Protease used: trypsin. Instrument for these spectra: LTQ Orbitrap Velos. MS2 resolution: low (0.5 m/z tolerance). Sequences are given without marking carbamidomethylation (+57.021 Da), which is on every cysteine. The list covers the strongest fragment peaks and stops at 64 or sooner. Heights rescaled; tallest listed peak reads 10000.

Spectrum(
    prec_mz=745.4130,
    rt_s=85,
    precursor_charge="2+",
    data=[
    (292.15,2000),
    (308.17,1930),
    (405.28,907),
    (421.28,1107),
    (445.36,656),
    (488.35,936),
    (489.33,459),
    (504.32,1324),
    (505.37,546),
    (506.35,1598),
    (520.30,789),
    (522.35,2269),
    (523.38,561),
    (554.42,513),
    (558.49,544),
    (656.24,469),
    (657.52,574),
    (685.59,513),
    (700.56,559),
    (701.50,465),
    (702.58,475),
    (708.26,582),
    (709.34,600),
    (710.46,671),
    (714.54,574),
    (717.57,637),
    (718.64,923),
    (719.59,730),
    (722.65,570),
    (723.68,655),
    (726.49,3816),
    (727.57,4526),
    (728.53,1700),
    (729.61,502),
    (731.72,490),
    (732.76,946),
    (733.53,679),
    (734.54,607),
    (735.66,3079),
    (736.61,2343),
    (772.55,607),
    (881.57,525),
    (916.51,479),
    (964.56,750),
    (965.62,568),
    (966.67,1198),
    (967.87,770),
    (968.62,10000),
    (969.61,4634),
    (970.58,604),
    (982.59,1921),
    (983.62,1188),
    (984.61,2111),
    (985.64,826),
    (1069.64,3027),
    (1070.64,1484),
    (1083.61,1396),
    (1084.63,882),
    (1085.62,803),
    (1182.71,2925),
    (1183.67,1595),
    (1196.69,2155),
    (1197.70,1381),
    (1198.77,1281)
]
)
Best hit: YQLTP(+15.99)VDVINAIK
Posterior probability: 0.50
Interpreted peaks:
b2: 292.15
b3: 405.28
y4: 445.36
b4-H2O: 488.35
b4: 506.35
y5: 558.49
y6: 657.52
b6-H2O: 700.56
b6: 718.64
y7: 772.55
y9-H2O: 966.67
y9: 984.61
y9 13C: 985.64